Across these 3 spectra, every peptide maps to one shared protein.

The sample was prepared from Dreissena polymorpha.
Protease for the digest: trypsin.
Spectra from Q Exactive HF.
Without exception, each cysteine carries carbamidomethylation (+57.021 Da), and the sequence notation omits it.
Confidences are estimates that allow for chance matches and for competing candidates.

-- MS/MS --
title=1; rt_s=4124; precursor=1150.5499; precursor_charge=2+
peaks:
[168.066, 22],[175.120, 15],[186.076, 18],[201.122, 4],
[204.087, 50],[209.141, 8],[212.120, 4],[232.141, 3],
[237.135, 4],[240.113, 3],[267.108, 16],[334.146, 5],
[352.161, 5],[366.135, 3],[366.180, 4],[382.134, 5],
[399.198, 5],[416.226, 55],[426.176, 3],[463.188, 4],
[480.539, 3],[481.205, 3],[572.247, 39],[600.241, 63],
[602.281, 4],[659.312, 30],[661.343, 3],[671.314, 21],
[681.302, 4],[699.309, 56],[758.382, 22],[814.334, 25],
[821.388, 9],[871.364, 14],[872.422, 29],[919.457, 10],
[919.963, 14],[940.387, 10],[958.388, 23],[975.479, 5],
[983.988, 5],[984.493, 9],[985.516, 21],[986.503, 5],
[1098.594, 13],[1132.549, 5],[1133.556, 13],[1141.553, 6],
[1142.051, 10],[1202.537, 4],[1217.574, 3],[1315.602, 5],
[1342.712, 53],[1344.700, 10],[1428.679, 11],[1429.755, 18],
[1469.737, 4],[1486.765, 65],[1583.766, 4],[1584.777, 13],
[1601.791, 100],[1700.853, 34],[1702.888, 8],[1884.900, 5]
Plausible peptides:
  FADEHVN(deam)GSPFLLNVGGEPSGR, high
Peak labels: 175.120 y1, 209.141 internal-HV-CO, 232.141 y2, 237.135 internal-HV, 267.108 internal-EH, 334.146 b3, 352.161 internal-HVN(deam), 366.180 internal-EHV, 382.134 internal-DEH, 399.198 y4-NH3, 416.226 y4, 463.188 b4, 481.205 internal-DEHV, 572.247 a5, 600.241 b5, 602.281 y6, 659.312 y7, 671.314 a6, 681.302 b6-H2O, 699.309 b6, 758.382 y8, 814.334 b7, 821.388 b15^2, 871.364 b8, 872.422 y9, 919.457 y18^2, 919.963 y18^2 13C, 940.387 b9-H2O, 958.388 b9, 975.479 y19-NH3^2, 983.988 y19^2, 984.493 y19^2 13C, 985.516 y10, 1098.594 y11, 1141.553 p-H2O^2, 1142.051 p-NH3^2, 1315.602 b12, 1342.712 y13, 1428.679 b13, 1429.755 y14, 1469.737 y15-NH3, 1486.765 y15, 1583.766 y16-H2O, 1584.777 y16-NH3, 1601.791 y16, 1700.853 y17, 1884.900 b18

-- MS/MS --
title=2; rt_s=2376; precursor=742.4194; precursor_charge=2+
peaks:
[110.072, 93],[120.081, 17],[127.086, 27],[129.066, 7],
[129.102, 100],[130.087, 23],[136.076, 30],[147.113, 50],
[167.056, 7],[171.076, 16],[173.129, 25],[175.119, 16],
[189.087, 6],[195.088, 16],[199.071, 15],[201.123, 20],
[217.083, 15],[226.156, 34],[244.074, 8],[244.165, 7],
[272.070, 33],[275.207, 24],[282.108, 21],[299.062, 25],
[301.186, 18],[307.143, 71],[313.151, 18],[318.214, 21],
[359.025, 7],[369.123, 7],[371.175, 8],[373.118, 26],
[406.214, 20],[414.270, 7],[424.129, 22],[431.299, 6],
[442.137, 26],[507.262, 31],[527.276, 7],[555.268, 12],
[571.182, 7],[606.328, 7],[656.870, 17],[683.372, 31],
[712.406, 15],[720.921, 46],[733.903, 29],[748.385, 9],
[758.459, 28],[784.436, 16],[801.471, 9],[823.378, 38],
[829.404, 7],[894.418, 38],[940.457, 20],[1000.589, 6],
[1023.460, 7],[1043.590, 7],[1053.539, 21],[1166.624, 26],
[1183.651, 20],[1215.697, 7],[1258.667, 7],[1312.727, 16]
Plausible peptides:
  KPSGAIEPCILK(carb)K, fairly high
Peak labels: 129.102 y1-H2O, 130.087 y1-NH3, 147.113 y1, 226.156 b2, 301.186 y2-NH3, 313.151 internal-PSGA, 318.214 y2, 371.175 internal-PCI, 414.270 y3-NH3, 431.299 y3, 527.276 b10^2, 683.372 b7, 733.903 p-NH3^2, 784.436 y6-NH3, 801.471 y6, 940.457 b9, 1043.590 y8, 1053.539 b10, 1166.624 b11

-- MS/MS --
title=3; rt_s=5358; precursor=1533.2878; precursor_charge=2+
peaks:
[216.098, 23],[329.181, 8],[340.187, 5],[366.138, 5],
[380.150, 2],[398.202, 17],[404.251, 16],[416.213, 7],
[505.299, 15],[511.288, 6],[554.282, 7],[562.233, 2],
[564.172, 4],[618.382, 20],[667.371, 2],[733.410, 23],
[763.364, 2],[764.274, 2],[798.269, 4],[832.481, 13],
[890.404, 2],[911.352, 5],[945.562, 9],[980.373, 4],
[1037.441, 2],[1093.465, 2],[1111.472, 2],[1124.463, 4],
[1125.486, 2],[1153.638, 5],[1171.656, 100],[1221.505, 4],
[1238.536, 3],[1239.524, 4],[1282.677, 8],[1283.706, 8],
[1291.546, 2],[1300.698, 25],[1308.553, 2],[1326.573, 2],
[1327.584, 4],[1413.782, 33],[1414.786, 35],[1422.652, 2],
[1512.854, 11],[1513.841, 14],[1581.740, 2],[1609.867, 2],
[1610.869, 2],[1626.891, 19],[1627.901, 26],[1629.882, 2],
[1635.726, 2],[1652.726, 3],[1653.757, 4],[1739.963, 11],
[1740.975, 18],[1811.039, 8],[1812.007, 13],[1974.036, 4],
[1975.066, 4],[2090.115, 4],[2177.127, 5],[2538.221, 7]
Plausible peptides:
  SQISISNCSDYALNVLEPEIVDLTGSLK, fairly high
Peak labels: 216.098 b2, 329.181 b3, 340.187 internal-LEP, 398.202 b4-H2O, 404.251 y4, 416.213 b4, 505.299 y5, 511.288 b5-H2O, 554.282 internal-PEIVD, 618.382 y6, 733.410 y7, 832.481 y8, 890.404 b8, 945.562 y9, 1153.638 y11-H2O, 1171.656 y11, 1282.677 y12-H2O, 1300.698 y12, 1308.553 b12-H2O, 1326.573 b12, 1413.782 y13, 1414.786 y13 13C, 1512.854 y14, 1609.867 y15-NH3, 1610.869 y15-NH3 13C, 1626.891 y15, 1627.901 y15 13C, 1635.726 b15-NH3, 1739.963 y16, 1740.975 y16 13C

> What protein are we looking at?
Filamin-A (DPMN_032751, A0A9D4RKE0).

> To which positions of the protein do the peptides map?
SQISISNCSDYALNVLEPEIVDLTGSLK (167-194), KPSGAIEPCILKK (195-207), FADEHVNGSPFLLNVGGEPSGR (327-348).

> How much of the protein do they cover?
The covered part amounts to 63 of 916 residues (7%).